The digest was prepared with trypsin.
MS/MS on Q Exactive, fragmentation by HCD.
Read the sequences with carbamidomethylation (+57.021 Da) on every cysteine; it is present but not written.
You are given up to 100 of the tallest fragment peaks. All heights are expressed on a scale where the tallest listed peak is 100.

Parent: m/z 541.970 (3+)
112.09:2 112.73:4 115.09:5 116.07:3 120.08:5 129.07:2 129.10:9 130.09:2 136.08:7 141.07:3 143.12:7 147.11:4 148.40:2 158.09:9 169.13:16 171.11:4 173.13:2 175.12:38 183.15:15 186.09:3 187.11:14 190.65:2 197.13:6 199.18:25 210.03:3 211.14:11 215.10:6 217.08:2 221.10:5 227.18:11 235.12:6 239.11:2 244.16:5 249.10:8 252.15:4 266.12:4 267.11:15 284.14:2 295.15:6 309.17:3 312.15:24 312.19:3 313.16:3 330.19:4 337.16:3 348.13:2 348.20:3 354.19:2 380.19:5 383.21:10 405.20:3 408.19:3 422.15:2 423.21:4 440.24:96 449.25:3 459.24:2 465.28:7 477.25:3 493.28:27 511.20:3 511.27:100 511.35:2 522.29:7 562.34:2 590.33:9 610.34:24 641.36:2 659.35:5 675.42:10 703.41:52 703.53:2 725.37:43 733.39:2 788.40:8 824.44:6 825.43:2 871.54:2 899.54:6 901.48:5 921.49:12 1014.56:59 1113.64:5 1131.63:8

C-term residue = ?
R, arginine.

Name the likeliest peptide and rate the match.
LLEHPLPVDVAGAHR
Probability: 0.99
Competing matches: none

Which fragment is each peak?
511.27 y5+, 440.24 y4+, 1014.56 b9+, 703.41 b6+, 725.37 y7+, 175.12 y1+, 493.28 b4+, 199.18 a2+, 610.34 y6+, 169.13 internal PV-CO, 267.11 internal EH, 183.15 internal PL-CO, 187.11 internal VD-CO, 921.49 y9+, 227.18 b2+, 211.14 internal PL, 383.21 y3+, 675.42 a6+, 590.33 b5+, 158.09 y1-NH3+, 1131.63 y11+, 249.10 internal EH-H2O, 522.29 internal PLPVD, 465.28 a4+, 143.12 internal VA-CO, 215.10 internal VD, 295.15 y2-NH3+, 824.44 y8+, 899.54 b8+, 197.13 internal PV, 235.12 internal HP, 1113.64 b10+, 380.19 internal LEH, 171.11 internal VA, 266.12 internal GAH, 423.21 y4-NH3+, 348.20 internal HPL, 477.25 internal LEHP, 337.16 internal AGAH, 112.09 immonium R-NH3, 871.54 a8+, 562.34 a5+, 239.11 internal EH-CO, 129.07 internal AG, 354.19 y7-H2O++

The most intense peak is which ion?
The peak at m/z 511.27 is assigned to y5+, which represents the last 5 residues (AGAHR), charge 1+.

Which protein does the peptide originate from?
Uncharacterized protein (LtaPh_0303100, A0A640K7A1, Leishmania tarentolae), residues 546 to 560.

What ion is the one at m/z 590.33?
The peak at m/z 590.33 comes from b5+, that is, the first 5 residues (LLEHP), charge 1+.

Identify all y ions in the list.
y1, y3, y4, y5, y6, y7, y8, y9 and y11.